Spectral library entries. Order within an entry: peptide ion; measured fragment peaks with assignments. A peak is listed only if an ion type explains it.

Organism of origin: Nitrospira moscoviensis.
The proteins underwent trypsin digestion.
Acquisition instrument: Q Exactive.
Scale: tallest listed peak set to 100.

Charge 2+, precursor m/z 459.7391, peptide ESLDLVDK
    72.081:22.6 <immonium V>
    84.045:13.9 <immonium E-H2O>
    84.081:29.2 <immonium K-NH3>
    86.097:100.0 <immonium L/I>
    102.055:23.4 <a1>
    129.101:35.7 <y1-H2O>
    130.086:11.2 <y1-NH3>
    147.112:27.1 <y1>
    199.070:6.3 <b2-H2O>
    217.082:4.9 <b2>
    262.138:27.2 <y2>
    361.206:8.7 <y3>
    474.289:10.5 <y4>
    589.309:16.1 <y5>
    789.428:6.2 <y7>
How sure: firm, 99%